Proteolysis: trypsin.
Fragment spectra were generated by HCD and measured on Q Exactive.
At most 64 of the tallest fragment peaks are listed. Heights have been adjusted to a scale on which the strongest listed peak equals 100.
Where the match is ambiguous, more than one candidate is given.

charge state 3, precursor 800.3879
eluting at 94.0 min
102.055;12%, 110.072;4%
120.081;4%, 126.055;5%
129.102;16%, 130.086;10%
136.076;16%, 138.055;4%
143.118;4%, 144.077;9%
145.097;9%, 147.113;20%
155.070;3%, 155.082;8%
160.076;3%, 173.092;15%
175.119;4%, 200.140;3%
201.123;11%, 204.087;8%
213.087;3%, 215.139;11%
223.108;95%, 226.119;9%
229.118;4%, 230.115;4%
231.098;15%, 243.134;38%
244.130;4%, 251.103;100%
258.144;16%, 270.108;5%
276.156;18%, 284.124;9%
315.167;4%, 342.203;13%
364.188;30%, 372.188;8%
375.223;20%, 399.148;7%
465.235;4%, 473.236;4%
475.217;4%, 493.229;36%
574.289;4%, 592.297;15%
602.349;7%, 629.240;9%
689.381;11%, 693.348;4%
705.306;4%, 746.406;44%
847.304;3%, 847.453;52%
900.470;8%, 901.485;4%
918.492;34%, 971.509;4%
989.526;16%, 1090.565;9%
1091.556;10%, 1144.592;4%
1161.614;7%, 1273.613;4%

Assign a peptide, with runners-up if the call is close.
1. SYIEVTEEGTEATAATGSNIVEK - 0.99

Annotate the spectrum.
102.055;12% immonium E, 110.072;4% unassigned
120.081;4% unassigned, 126.055;5% unassigned
129.102;16% y1-18, 130.086;10% y1-17
136.076;16% immonium Y, 138.055;4% unassigned
143.118;4% unassigned, 144.077;9% unassigned
145.097;9% internal AT-28, 147.113;20% y1
155.070;3% unassigned, 155.082;8% internal AT-18
160.076;3% unassigned, 173.092;15% internal AT
175.119;4% unassigned, 200.140;3% unassigned
201.123;11% internal VT, 204.087;8% unassigned
213.087;3% internal TE-18, 215.139;11% internal IE-28
223.108;95% a2, 226.119;9% internal ATA-18
229.118;4% internal EV, 230.115;4% internal ATG
231.098;15% internal TE, 243.134;38% internal IE
244.130;4% internal ATA, 251.103;100% b2
258.144;16% y2-18, 270.108;5% unassigned
276.156;18% y2, 284.124;9% unassigned
315.167;4% internal SNI, 342.203;13% internal IEV
364.188;30% b3, 372.188;8% internal GSNI
375.223;20% y3, 399.148;7% unassigned
465.235;4% a4, 473.236;4% unassigned
475.217;4% b4-18, 493.229;36% b4
574.289;4% b5-18, 592.297;15% b5
602.349;7% y5, 629.240;9% unassigned
689.381;11% y6, 693.348;4% b6
705.306;4% unassigned, 746.406;44% y7
847.304;3% unassigned, 847.453;52% y8
900.470;8% y9-18, 901.485;4% unassigned
918.492;34% y9, 971.509;4% y10-18
989.526;16% y10, 1090.565;9% y11
1091.556;10% unassigned, 1144.592;4% y12-17
1161.614;7% y12, 1273.613;4% y13-17

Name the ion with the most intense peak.
The peak at m/z 251.103 belongs to b2, i.e. the first 2 residues (SY), charge 1+.

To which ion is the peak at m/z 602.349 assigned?
That peak, m/z 602.349, is y5: the last 5 residues (NIVEK), charge 1+.

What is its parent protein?
Serpin B7 (SERPINB7, O75635), residues 325 to 347.

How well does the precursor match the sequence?
Using the theoretical m/z of 800.3869, one obtains an error of +1.3 ppm.